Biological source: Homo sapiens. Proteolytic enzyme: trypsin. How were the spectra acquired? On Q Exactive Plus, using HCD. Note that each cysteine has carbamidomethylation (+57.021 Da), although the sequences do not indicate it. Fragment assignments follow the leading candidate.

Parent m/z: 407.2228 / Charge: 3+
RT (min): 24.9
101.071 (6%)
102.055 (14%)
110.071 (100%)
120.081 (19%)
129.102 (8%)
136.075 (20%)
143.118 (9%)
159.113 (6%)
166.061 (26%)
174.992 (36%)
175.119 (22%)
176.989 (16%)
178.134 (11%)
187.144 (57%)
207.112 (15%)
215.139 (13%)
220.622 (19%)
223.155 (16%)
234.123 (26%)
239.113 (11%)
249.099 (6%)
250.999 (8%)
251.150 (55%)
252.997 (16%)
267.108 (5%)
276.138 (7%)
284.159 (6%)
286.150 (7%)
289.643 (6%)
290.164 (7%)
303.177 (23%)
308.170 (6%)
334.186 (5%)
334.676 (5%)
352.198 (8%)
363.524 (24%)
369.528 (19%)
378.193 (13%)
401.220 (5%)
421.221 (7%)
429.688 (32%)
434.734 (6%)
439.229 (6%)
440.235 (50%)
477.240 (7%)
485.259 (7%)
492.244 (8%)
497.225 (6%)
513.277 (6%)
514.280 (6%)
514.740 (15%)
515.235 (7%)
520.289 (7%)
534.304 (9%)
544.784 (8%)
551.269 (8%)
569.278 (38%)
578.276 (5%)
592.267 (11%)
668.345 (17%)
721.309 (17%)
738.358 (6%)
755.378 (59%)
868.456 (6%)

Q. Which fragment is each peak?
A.
175.119,y(1)
303.177,y(2)
440.235,y(3)
220.622,y(3)++
569.278,y(4)
668.345,y(5)
334.676,y(5)++
755.378,y(6)
378.193,y(6)++
868.456,y(7)
434.734,y(7)++
485.259,y(8)++
369.528,y(9)+++
251.150,b(2)
352.198,b(3)
286.150,y(2)-NH3
551.269,y(4)-H2O
276.138,y(4)-H2O++
738.358,y(6)-NH3
544.784,y(9)-H2O++
334.186,b(3)-H2O
534.304,b(5)-H2O
223.155,a(2)
401.220,precursor-H2O+++
187.144,int TL-CO
215.139,int TL
239.113,int HT
249.099,int EH-H2O
267.108,int EH
439.229,int HTLS
101.071,imm(Q)
102.055,imm(E)
110.071,imm(H)

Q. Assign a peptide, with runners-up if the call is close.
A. {"LHTLSVEHQR": "99%"}